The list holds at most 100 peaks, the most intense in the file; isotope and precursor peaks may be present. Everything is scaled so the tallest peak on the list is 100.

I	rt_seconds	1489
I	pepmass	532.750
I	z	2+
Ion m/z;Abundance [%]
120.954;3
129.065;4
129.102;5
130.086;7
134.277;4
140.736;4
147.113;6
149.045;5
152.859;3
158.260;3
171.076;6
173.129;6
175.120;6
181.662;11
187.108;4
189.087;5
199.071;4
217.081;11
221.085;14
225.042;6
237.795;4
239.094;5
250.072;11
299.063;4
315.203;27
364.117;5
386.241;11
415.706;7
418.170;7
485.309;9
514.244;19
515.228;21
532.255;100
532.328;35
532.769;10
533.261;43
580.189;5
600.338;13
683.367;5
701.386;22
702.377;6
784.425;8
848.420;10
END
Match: TDM[+15.9949]TDVAPAK [99%]
Matched intensity: 31%; Bond coverage: 7 of 9; Source protein: Cell envelope integrity protein Cei (cei, I6Y1I5); Residues: 78-87
Peak identities: y1-H2O at 129.102 | y1-NH3 at 130.086 | y1 at 147.113 | a2 at 189.087 | b2-H2O at 199.071 | b2 at 217.081 | y3 at 315.203 | b3 at 364.117 | y4 at 386.241 | y8-H2O^2+ at 415.706 | y5 at 485.309 | b5 at 580.189 | y6 at 600.338 | y7-H2O at 683.367 | y7 at 701.386 | y8-CH4SO at 784.425 | y8 at 848.420

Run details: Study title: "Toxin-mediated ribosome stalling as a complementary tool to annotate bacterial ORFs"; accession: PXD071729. organism=Mycobacterium tuberculosis H37Rv. Peptides were produced with trypsin as the protease. For these measurements the instrument was Orbitrap Eclipse.